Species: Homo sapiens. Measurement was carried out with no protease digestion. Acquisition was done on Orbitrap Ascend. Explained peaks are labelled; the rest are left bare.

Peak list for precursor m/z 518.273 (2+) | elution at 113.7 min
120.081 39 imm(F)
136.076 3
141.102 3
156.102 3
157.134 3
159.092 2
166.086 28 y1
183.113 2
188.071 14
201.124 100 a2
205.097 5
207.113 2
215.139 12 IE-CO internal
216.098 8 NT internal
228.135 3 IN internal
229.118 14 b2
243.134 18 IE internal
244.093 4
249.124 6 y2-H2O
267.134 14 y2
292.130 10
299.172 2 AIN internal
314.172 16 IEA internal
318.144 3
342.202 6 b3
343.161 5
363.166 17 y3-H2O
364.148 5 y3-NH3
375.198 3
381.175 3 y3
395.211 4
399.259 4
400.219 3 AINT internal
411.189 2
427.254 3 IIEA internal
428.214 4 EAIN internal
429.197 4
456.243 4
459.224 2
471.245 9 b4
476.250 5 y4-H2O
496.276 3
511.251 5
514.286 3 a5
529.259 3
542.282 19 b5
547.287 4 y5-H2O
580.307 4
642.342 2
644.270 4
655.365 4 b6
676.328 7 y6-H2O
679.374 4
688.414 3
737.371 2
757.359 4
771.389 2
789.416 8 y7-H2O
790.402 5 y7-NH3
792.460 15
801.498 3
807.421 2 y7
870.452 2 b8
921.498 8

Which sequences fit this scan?
DIIEAINTF - 99%

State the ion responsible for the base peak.
The ion a2 accounts for m/z 201.124: the first 2 residues (DI), charge 1+, minus CO.

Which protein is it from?
Collagen alpha-1(XII) chain (COL12A1, Q99715), residues 502 to 510.